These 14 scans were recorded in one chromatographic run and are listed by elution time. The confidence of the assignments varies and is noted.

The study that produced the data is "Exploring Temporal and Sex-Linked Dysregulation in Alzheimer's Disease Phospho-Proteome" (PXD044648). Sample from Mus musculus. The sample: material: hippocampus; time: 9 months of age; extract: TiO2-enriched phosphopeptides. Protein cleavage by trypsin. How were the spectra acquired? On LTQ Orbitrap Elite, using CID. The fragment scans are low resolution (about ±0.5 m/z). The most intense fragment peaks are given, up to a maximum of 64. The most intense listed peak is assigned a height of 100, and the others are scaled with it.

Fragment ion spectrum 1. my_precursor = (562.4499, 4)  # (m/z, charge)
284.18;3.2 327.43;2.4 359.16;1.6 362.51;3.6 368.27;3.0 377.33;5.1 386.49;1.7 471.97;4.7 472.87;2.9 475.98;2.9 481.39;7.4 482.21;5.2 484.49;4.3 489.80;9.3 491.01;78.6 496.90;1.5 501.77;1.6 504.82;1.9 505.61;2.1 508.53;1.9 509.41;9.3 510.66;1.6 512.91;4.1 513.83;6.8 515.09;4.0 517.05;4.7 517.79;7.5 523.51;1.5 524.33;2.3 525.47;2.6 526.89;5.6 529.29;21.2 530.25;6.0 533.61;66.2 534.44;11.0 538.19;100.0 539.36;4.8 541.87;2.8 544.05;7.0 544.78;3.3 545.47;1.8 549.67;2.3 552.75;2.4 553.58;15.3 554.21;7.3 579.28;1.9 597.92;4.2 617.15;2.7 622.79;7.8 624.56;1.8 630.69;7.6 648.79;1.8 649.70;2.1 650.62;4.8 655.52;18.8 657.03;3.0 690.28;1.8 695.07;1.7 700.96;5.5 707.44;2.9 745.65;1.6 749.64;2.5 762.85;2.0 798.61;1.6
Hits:
* KDDS(ph)HSAEDS(ph)EDEKDDHK	50%
* KDDSHS(ph)AEDS(ph)EDEKDDHK	35%
* KDDS(ph)HS(ph)AEDSEDEKDDHK	10%
Protein: Nuclear ubiquitous casein and cyclin-dependent kinase substrate 1 (Nucks1, Q80XU3)
Position in protein: 70-87
Observed mass: 2245.770 Da
Peak identities (top candidate): 284.18 y2, 484.49 b9-H3PO4 2+, 529.29 y13 3+, 533.61 b9 2+, 538.19 precursor-H3PO4 4+, 655.52 b16 3+

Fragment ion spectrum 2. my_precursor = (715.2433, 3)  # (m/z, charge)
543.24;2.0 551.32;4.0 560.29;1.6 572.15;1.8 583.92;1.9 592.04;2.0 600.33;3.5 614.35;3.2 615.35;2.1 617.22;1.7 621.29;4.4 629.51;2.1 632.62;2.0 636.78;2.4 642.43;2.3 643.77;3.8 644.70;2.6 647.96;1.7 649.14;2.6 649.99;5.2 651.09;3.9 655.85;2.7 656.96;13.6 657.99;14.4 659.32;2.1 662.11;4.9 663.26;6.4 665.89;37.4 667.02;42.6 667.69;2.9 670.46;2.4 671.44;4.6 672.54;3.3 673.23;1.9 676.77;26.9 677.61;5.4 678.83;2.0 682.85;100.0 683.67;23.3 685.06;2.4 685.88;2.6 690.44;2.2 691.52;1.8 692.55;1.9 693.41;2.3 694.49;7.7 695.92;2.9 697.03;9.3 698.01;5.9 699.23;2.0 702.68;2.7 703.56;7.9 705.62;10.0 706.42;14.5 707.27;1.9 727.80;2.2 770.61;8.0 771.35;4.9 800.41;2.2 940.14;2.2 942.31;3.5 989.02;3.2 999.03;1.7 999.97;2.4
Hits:
* RC(cam)DVQEDS(ph)EGS(ph)ETDDNK	95%
Matched intensity: 25%
Protein: Tyrosine-protein kinase BAZ1B (Baz1b, Q9Z277)
Position in protein: 699-715
Observed mass: 2142.708 Da
Order not fixed by the main ion series: R1-Q5, E6-K17
Peak identities: 551.32 b9-H3PO4 2+, 659.32 b5, 663.26 b11-H3PO4 2+, 682.85 precursor-H3PO4 3+, 727.80 b12-H3PO4 2+

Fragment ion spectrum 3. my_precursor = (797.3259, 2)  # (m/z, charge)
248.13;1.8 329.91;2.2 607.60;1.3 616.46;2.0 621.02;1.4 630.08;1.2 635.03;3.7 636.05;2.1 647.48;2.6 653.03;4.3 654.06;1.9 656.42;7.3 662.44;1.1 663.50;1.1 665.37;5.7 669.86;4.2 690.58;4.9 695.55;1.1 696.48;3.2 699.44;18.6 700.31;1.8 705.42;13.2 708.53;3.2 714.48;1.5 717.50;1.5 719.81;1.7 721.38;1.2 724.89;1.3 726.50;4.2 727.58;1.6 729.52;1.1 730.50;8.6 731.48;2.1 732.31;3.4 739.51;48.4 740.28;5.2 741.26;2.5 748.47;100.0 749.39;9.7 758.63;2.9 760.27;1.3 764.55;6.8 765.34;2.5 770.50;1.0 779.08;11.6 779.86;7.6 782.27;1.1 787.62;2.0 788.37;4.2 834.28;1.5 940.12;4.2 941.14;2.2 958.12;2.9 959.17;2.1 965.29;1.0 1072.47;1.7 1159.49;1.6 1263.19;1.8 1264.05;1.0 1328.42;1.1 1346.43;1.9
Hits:
* SPAVS(ph)PSKTS(ph)EDTK	45%
* SPAVS(ph)PSKT(ph)SEDTK	25%
* S(ph)PAVSPSKTS(ph)EDTK	10%
* S(ph)PAVSPSKT(ph)SEDTK	5%
* another sequence or form	15%
Protein: Beta-adducin (Add2, Q9QYB8)
Position in protein: 614-627
Observed mass: 1592.637 Da
Peak identities (top candidate): 656.42 y12-H3PO4 2+, 669.86 y11 2+, 705.42 y12 2+, 748.47 precursor-H3PO4 2+, 788.37 precursor-H2O 2+

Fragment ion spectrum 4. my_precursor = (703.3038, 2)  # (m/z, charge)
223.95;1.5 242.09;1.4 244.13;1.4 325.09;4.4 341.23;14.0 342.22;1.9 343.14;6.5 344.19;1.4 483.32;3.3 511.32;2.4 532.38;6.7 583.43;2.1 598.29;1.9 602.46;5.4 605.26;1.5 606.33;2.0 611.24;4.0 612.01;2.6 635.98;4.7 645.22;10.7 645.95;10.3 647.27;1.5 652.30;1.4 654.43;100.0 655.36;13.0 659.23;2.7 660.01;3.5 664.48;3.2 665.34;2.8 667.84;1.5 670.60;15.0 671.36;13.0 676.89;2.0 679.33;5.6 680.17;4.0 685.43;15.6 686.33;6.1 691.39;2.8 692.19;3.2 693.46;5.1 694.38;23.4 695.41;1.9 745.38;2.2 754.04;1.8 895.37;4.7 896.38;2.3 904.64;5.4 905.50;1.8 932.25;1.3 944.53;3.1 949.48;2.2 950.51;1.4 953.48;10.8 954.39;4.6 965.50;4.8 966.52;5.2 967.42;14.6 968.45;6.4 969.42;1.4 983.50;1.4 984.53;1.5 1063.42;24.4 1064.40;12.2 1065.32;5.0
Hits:
* SPGTPAGEGSGS(ph)PPK	60%
* SPGTPAGEGS(ph)GSPPK	40%
Protein: Alpha-adducin (Add1, Q9QYC0)
Position in protein: 355-369
Observed mass: 1404.593 Da
Peak identities (top candidate): 244.13 y2, 325.09 b4-H2O, 341.23 y3, 343.14 b4, 511.32 b6, 532.38 y11 2+, 652.30 y6, 654.43 precursor-H3PO4 2+, 679.33 b8-H2O, 692.19 y7-NH3, 694.38 precursor-H2O 2+, 895.37 y9, 896.38 y9 M+1, 965.50 y11-H3PO4, 966.52 y10, 967.42 b12-H3PO4, 968.45 b12-H3PO4 M+1, 1063.42 y11, 1065.32 b12

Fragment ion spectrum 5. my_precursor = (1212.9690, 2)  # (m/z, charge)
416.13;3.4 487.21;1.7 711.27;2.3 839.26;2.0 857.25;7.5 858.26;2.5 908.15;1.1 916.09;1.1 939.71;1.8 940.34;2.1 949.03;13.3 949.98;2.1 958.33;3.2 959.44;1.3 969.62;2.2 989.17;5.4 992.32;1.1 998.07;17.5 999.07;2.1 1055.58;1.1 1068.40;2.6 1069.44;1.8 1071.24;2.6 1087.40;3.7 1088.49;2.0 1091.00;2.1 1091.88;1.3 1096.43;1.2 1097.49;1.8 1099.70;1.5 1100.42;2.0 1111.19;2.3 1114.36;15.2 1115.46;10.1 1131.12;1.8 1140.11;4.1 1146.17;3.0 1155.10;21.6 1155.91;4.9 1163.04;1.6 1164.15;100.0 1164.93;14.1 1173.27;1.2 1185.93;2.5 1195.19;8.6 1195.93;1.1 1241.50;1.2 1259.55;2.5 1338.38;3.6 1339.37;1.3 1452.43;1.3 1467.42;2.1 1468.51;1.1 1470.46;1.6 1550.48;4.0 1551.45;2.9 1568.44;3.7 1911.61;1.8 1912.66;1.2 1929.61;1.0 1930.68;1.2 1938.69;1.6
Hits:
* GEEDGPEERS(ph)GDETPGSEAPGDK	98%
Matched intensity: 59%
Observed mass: 2423.923 Da
Order not fixed by the main ion series: G1-D4, G5-S10, G11-D12, P15-E18, P20-K23
Peak identities: 416.13 y4, 487.21 y5, 839.26 y9-H2O, 857.25 y9, 858.26 y9 M+1, 940.34 y10-H2O, 949.03 y19-H3PO4 2+, 958.33 y10, 959.44 y10 M+1, 998.07 y19 2+, 1068.40 b10-H3PO4, 1087.40 y11, 1088.49 y11 M+1, 1091.00 b22-H3PO4 2+, 1164.15 precursor-H3PO4 2+, 1241.50 y13-H2O, 1259.55 y13, 1338.38 b12, 1339.37 b12 M+1, 1467.42 b13, 1468.51 b13 M+1, 1470.46 b14-H3PO4, 1550.48 b14-H2O, 1568.44 b14, 1911.61 b19-H3PO4, 1912.66 b19-H3PO4 M+1

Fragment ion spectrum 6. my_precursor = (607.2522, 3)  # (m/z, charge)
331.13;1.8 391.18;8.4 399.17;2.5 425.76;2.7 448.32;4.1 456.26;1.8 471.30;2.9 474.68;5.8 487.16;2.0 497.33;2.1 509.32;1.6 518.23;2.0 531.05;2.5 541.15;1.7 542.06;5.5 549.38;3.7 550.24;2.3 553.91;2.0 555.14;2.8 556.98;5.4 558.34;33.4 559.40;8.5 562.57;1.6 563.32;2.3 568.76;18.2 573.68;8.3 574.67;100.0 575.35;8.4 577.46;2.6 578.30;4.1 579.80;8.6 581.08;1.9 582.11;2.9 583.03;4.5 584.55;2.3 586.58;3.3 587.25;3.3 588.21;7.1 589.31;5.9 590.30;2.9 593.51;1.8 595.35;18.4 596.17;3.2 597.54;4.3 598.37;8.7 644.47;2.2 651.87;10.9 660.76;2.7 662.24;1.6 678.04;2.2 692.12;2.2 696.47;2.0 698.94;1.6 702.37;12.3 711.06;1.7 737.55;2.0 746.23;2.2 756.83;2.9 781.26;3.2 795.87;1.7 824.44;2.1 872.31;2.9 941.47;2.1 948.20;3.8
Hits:
* TESVTSGPLS(ph)PEGS(ph)PSK	95%
Matched intensity: 49%
Protein: Beta-adducin (Add2, Q9QYB8)
Position in protein: 683-699
Observed mass: 1818.735 Da
Order not fixed by the main ion series: T1-V4, S6-G7, P8-L9, G13-K17
Peak identities: 391.18 y7 2+, 399.17 b4-H2O, 425.76 y8-H3PO4 2+, 471.30 b10-H3PO4 2+, 474.68 y8 2+, 518.23 b5, 555.14 y5, 568.76 b11 2+, 574.67 precursor-H3PO4 3+, 579.80 y10 2+, 587.25 b6-H2O, 651.87 y12 2+, 702.37 y13 2+, 781.26 y7, 872.31 b9, 941.47 b10-H3PO4, 948.20 y8

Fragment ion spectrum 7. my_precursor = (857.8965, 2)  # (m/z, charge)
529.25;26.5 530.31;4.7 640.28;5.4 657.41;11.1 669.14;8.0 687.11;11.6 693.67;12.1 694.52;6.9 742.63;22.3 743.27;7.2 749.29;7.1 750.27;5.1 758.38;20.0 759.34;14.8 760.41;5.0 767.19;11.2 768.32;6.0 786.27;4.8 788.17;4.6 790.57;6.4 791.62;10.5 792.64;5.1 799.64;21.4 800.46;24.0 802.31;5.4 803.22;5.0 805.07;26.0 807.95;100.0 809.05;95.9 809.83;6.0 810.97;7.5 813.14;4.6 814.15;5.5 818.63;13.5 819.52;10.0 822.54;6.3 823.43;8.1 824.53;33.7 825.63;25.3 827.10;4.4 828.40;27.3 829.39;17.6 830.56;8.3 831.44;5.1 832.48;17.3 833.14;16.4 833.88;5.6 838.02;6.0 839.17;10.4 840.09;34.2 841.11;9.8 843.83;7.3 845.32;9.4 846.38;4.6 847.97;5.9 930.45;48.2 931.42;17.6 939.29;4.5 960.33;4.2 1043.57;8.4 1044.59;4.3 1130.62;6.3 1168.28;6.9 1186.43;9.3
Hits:
* S(ph)ESNSSITATQPTLAK	35%
* SES(ph)NSSITATQPTLAK	30%
* SESNS(ph)SITATQPTLAK	20%
* another sequence or form	15%
Protein: Dystonin (Dst, Q91ZU6)
Position in protein: 7184-7199
Observed mass: 1713.778 Da
Peak identities (top candidate): 529.25 y5, 530.31 y5 M+1, 640.28 y6-NH3, 657.41 y6, 758.38 y7, 767.19 b7-H2O, 788.17 b8-H3PO4, 829.39 y8, 830.56 y8 M+1, 930.45 y9, 931.42 y9 M+1, 939.29 b9-H2O, 960.33 b10-H3PO4, 1043.57 y10, 1044.59 y10 M+1, 1130.62 y11, 1186.43 b11

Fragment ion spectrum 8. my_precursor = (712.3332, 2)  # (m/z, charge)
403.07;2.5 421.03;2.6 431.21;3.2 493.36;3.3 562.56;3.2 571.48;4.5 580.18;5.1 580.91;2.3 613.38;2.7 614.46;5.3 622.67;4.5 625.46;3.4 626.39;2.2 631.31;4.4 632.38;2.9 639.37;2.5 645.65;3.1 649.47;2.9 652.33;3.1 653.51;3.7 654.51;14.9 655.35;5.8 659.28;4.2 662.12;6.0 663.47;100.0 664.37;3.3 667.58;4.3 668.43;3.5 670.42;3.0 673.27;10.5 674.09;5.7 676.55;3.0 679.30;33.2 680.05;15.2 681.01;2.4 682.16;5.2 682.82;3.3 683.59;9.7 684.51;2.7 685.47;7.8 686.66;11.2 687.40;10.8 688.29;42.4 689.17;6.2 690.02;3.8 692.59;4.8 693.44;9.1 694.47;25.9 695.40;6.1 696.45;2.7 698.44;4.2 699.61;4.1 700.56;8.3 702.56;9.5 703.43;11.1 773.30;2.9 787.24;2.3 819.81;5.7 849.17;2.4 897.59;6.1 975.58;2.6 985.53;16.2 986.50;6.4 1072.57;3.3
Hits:
* S(ph)PSSPSLGSLQQR	85%
* SPS(ph)SPSLGSLQQR	10%
Matched intensity: 39%
Protein: CAP-Gly domain-containing linker protein 3 (Clip3, B9EHT4)
Position in protein: 399-411
Observed mass: 1422.652 Da
Order not fixed by the main ion series: S1-S3, P5-L7, S9-L10, Q11-R13
Peak identities (top candidate): 421.03 b4-H2O, 431.21 y3, 613.38 y5-H2O, 631.31 y5, 663.47 precursor-H3PO4 2+, 670.42 y6-H2O, 688.29 y6, 689.17 y6 M+1, 703.43 precursor-H2O 2+, 985.53 y9, 986.50 y9 M+1, 1072.57 y10

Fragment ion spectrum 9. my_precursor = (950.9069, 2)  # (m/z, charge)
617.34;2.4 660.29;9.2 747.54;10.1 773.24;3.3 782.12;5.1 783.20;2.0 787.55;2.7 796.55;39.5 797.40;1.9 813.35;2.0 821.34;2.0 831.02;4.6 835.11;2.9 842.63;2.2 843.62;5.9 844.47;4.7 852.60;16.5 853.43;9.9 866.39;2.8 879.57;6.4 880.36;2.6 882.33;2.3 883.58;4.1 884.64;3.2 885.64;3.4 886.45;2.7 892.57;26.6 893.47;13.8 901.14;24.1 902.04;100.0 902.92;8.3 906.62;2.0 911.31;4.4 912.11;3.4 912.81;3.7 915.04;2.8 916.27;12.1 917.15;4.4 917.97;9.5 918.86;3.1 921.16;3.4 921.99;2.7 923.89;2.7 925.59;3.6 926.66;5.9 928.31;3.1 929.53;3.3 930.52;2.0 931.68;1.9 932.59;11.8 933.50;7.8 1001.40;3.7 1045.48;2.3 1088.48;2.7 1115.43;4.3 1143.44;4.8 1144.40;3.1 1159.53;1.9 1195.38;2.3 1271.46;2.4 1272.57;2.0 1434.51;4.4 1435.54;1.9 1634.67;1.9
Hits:
* AAS(ph)PPAS(ph)ASDLIEQQQK	98%
Matched intensity: 41%
Protein: Striatin-interacting protein 1 (Strip1, Q8C079)
Position in protein: 333-349
Observed mass: 1899.799 Da
Order not fixed by the main ion series: A1-S3, P4-A8, D10-L11, E13-K17
Peak identities: 660.29 y5, 747.54 y14-H3PO4 2+, 773.24 y6, 796.55 y14 2+, 813.35 b8, 831.02 y15-H3PO4 2+, 866.39 y16-H3PO4 2+, 882.33 b9-H2O, 902.04 precursor-H3PO4 2+, 1001.40 y8, 1088.48 y9, 1143.44 b12-H3PO4, 1144.40 b12-H3PO4 M+1, 1272.57 b13-H3PO4

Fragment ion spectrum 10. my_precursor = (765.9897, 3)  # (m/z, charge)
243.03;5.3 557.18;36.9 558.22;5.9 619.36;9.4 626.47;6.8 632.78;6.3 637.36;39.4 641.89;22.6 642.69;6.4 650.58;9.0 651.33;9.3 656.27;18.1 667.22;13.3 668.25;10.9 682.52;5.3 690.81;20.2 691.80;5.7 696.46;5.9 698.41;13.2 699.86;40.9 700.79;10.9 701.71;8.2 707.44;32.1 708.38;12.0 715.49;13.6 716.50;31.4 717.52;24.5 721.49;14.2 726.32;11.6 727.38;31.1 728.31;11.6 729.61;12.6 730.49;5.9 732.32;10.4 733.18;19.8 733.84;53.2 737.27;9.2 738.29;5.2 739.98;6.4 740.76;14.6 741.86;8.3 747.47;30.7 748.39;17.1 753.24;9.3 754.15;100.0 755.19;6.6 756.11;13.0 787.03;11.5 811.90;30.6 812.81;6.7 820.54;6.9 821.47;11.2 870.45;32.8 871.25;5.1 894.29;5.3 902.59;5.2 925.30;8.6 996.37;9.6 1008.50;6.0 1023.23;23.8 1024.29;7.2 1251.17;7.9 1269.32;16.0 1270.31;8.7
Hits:
* EEPLS(ph)EEEPC(cam)TSTAVPSPEK	90%
Matched intensity: 28%
Protein: Nucleolar protein 58 (Nop58, Q6DFW4)
Position in protein: 505-524
Observed mass: 2294.947 Da
Order not fixed by the main ion series: E1-E7, P9-T13, P16-K20
Peak identities: 557.18 y5, 558.22 y5 M+1, 637.36 y12 2+, 656.27 y6, 667.22 b6-H3PO4, 727.38 y7, 728.31 y7 M+1, 737.27 a6, 811.90 b14-H2O 2+, 821.47 b15-H3PO4 2+, 870.45 b15 2+, 894.29 b7, 925.30 b8-H3PO4, 1023.23 b8, 1024.29 b8 M+1

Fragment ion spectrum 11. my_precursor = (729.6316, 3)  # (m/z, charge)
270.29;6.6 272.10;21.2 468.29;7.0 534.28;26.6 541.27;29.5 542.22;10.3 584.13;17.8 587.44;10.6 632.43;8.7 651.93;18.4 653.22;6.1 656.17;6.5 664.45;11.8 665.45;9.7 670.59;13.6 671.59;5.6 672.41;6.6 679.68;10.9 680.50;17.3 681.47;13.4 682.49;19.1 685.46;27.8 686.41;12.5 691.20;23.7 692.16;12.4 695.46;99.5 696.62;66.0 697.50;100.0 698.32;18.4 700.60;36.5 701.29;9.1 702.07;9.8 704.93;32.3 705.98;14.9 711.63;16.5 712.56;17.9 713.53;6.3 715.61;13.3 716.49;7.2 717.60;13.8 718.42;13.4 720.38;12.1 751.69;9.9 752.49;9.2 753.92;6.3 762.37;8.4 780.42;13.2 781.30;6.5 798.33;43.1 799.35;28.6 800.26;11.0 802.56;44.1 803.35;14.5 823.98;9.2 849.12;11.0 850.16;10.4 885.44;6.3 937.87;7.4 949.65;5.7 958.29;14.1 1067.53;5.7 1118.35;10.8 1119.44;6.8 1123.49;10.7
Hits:
* SSS(ph)EITLSEC(cam)DVEEPGDPR	50%
* SS(ph)SEITLSEC(cam)DVEEPGDPR	40%
* S(ph)SSEITLSEC(cam)DVEEPGDPR	5%
Protein: Signal-induced proliferation-associated 1-like protein 3 (Sipa1l3, G3X9J0)
Position in protein: 164-182
Observed mass: 2185.873 Da
Peak identities (top candidate): 272.10 y2, 541.27 y5, 542.22 y5 M+1, 584.13 b5, 651.93 y11 2+, 653.22 y6-NH3, 695.46 y12 2+, 751.69 y13 2+, 798.33 b7, 802.56 y14 2+, 823.98 b14 2+, 885.44 b8

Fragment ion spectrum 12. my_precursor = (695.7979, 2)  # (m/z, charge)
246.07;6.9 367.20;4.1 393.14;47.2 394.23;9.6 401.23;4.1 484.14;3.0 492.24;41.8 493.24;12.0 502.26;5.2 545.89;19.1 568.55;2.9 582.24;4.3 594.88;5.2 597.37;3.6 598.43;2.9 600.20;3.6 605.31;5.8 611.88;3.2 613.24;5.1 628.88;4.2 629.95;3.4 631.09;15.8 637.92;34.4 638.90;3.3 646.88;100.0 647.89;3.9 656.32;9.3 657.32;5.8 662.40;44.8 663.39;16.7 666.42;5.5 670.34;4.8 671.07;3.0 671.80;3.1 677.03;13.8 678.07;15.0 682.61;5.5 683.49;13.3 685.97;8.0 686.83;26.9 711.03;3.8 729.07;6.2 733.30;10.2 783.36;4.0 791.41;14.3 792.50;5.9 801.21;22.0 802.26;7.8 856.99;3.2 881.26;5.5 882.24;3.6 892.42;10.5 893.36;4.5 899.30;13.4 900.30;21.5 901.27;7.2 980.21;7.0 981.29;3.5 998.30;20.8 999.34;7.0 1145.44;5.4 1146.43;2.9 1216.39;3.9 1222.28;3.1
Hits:
* SDS(ph)ETEGLVFAR	95%
Matched intensity: 72%
Protein: Erythrocyte membrane protein band 4.1 like 1 (Epb41l1, E9PV14)
Position in protein: 1325-1336
Observed mass: 1389.581 Da
Order not fixed by the main ion series: S1-D2, S3-E4
Peak identities: 246.07 y2, 393.14 y3, 394.23 y3 M+1, 401.23 b4-H3PO4, 492.24 y4, 493.24 y4 M+1, 545.89 y10-H3PO4 2+, 582.24 b5-H2O, 594.88 y10 2+, 600.20 b5, 605.31 y5, 631.09 b6-H3PO4, 646.88 precursor-H3PO4 2+, 662.40 y6, 663.39 y6 M+1, 686.83 precursor-H2O 2+, 729.07 b6, 791.41 y7, 792.50 y7 M+1, 801.21 b8-H3PO4, 802.26 b8-H3PO4 M+1, 881.26 b8-H2O, 882.24 b8-H2O M+1, 892.42 y8, 893.36 y8 M+1, 899.30 b8, 900.30 b9-H3PO4, 901.27 b9-H3PO4 M+1, 998.30 b9, 999.34 b9 M+1, 1145.44 b10, 1146.43 b10 M+1, 1216.39 b11

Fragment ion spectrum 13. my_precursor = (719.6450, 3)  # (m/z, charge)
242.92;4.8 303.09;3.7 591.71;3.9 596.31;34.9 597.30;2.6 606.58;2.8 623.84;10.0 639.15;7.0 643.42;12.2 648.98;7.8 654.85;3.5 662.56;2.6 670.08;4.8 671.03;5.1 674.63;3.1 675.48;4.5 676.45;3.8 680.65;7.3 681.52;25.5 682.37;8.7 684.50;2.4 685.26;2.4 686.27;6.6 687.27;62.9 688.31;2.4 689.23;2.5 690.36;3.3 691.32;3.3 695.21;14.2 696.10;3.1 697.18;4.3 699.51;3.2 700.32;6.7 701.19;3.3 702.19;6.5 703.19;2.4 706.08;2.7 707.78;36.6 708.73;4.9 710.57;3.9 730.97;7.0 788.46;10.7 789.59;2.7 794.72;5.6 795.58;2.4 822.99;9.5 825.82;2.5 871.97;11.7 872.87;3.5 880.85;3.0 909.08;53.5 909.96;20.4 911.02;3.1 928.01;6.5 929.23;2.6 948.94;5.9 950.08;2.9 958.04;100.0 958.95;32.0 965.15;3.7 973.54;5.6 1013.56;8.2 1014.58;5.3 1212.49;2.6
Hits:
* LEGDS(ph)DVDSELEDRVDGVK	99%
Matched intensity: 50%
Protein: Unconventional myosin-XVIIIa (Myo18a, Q9JMH9)
Position in protein: 1962-1980
Observed mass: 2155.913 Da
Order not fixed by the main ion series: L1-E2, G3-D4, S5-D6, S9-E12, D13-D16, G17-K19
Peak identities: 303.09 y3, 623.84 y11 2+, 681.52 y12 2+, 687.27 precursor-H3PO4 3+, 697.18 b6, 730.97 y13 2+, 788.46 y7, 789.59 y7 M+1, 822.99 y15-H3PO4 2+, 871.97 y15 2+, 909.08 y17-H3PO4 2+, 928.01 b16 2+, 958.04 y17 2+, 973.54 y18-H3PO4 2+, 1013.56 y18-H2O 2+ or y9-NH3

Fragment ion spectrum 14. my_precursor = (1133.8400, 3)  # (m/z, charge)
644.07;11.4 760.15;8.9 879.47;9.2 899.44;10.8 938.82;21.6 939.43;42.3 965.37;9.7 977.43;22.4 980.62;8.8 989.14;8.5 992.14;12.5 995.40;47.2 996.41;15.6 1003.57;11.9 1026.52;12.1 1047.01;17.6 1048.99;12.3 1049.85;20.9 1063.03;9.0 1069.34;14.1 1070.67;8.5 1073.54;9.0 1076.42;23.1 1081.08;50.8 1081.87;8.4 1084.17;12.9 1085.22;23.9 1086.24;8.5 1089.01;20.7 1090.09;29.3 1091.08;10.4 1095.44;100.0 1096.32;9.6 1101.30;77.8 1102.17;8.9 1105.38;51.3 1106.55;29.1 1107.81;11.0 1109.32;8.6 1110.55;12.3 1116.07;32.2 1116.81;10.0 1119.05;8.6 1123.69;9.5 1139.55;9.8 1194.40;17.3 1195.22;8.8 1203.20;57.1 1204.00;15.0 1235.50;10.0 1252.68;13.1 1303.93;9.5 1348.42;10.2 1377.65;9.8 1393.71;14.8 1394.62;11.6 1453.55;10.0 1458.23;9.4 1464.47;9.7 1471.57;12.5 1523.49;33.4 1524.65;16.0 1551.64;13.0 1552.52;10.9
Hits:
* ELLEEGPQVQPSSEPEVSST(ph)QEDLFDQSSK	35%
* ELLEEGPQVQPSSEPEVSS(ph)TQEDLFDQSSK	25%
* ELLEEGPQVQPSSEPEVS(ph)STQEDLFDQSSK	15%
* ELLEEGPQVQPSSEPEVSSTQEDLFDQS(ph)SK	5%
* another sequence or form	20%
Observed mass: 3398.498 Da
Peak identities (top candidate): 938.82 y16 2+, 939.43 y8, 977.43 b9-H2O, 995.40 b9, 996.41 b9 M+1, 1003.57 y17 2+, 1047.01 y18 2+, 1090.09 y20-H3PO4 2+ or y19 2+, 1101.30 precursor-H3PO4 3+, 1105.38 b10-H2O, 1106.55 b10-H2O M+1, 1203.20 y21 2+, 1252.68 y22 2+, 1377.65 y11 or b13-NH3, 1393.71 y25 2+, 1453.55 y13-H3PO4, 1458.23 y26 2+, 1464.47 y12, 1523.49 b14, 1524.65 b14 M+1, 1551.64 y13, 1552.52 y13 M+1